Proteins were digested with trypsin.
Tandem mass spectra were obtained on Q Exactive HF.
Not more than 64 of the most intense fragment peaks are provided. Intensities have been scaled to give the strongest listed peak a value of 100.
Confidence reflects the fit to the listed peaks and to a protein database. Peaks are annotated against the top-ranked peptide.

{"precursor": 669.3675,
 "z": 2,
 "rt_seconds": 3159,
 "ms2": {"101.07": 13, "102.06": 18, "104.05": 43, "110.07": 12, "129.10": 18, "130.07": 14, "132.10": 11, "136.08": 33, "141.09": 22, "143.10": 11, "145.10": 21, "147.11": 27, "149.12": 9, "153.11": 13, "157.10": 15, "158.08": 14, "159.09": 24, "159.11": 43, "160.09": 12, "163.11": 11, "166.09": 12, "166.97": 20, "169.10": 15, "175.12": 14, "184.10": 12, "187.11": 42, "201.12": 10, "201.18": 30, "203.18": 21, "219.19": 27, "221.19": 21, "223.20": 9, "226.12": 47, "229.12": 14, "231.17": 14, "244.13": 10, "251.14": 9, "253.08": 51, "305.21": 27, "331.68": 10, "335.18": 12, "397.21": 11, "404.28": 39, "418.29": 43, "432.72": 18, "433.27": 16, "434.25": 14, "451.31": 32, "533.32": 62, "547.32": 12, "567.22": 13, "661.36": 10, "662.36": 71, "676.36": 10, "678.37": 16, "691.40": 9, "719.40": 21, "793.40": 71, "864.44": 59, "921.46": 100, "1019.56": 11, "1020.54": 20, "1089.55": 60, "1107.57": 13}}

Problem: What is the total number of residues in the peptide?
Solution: It contains 10 residues.

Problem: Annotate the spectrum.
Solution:
ion	m/z
y1 +L	132.10
y2 +V	231.17
b1 +(+304.21)-V	404.28
b2 +E	533.32
b3 +E	662.36
b4 +M	793.40
b5 +A	864.44
b6 +G	921.46
b7 +V	1020.54
b8 +S	1107.57
b8-H2O	1089.55
int GVS-H2O	226.12
int GVS	244.13
imm. E	102.06
imm. M	104.05

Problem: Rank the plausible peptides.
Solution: (+304.21)-VEEMAGVSVL [99%]

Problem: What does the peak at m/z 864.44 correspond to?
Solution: The ion observed at m/z 864.44 is b5. It represents the first 5 residues (VEEMA), charge 1+.

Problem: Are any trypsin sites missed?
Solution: No, none.

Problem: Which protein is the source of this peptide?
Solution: SID-1-like protein (E0A230), residues 408 to 417 (not unique: other genes encoding it, 1).